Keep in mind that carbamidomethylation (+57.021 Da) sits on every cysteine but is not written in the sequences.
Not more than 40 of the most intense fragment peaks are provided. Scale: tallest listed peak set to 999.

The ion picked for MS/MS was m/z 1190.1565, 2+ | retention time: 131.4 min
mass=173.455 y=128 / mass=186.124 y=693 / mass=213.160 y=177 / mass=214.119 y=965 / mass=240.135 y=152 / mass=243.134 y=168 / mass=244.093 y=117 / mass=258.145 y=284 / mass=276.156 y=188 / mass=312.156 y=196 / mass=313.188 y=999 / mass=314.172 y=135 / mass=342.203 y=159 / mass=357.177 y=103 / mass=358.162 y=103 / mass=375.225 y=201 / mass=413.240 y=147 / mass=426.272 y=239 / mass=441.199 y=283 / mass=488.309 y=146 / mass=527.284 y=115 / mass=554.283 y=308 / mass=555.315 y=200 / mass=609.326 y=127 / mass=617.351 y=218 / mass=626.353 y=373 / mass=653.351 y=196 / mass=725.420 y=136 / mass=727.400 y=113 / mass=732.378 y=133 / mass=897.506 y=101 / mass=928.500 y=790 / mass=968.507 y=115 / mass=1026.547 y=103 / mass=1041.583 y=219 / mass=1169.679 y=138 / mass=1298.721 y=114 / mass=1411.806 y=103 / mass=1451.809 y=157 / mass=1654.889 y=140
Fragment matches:
276.156,y2
375.225,y3
488.309,y4
617.351,y5
732.378,y6
928.500,y8
1041.583,y9
1169.679,y10
1298.721,y11
1411.806,y12
1654.889,y14
214.119,b2
313.188,b3
426.272,b4
555.315,b5
626.353,b6
725.420,b7
968.507,b9
1451.809,b13
258.145,y2-H2O
609.326,b6-NH3
186.124,a2
213.160,int VL
243.134,int LE
244.093,int NE
312.156,int PVD
314.172,int LEA
342.203,int VLE
357.177,int NEL
358.162,int DEL
413.240,int VLEA
441.199,int PVDE
554.283,int PVDEL
653.351,int PVDELV
Top candidate: NVVLEAVNELEKLPVDELVEK - almost certain, 99%
Monoisotopic mass: 2378.2945 Da
Explained intensity: 92%
Bonds covered: 16 of 20
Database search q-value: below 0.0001
Protein match: Acetyl-coenzyme A carboxylase carboxyl transferase subunit alpha (accA, Q8RG99)
Location: 280-300
Taxon: Fusobacterium nucleatum
Observed mass: 2378.298 Da

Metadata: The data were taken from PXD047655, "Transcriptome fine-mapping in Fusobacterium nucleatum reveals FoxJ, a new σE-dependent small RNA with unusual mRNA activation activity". Sample origin: Fusobacterium nucleatum subsp. nucleatum ATCC 23726. The sample: strain: ATCC 23726; material: cells; genome: NZ_CP028109.1. Protease used: trypsin. Precursors were fragmented using HCD; instrument: Orbitrap Fusion.